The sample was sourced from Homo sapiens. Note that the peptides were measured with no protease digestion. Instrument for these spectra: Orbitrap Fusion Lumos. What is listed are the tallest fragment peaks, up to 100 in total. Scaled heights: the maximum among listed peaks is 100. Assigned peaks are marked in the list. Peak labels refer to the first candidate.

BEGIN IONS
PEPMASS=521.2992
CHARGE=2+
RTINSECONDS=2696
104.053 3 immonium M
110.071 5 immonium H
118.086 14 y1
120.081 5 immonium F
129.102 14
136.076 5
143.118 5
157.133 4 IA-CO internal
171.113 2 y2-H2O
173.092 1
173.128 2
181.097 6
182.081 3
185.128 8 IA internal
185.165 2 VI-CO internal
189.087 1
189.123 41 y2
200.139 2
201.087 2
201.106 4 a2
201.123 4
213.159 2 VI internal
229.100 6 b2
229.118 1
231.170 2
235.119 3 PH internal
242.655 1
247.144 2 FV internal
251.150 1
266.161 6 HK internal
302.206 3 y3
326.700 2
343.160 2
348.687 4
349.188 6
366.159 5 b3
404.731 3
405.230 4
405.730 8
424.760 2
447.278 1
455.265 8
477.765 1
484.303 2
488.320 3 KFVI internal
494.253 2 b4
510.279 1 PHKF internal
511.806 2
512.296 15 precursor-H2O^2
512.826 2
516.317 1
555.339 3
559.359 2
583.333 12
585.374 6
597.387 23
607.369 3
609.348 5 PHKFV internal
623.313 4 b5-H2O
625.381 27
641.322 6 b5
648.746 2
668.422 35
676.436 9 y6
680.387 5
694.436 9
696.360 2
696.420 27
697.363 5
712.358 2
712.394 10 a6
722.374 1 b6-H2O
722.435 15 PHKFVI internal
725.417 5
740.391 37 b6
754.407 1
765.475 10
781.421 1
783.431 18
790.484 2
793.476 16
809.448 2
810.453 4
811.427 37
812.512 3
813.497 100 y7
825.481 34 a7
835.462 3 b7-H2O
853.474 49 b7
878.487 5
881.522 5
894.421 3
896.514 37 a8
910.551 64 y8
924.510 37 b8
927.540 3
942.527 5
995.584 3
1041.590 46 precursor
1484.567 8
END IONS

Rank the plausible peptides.
#1 MPHKFVIAV [0.99]

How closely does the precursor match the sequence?
We calculate m/z 521.2993, so the error is -0.3 ppm.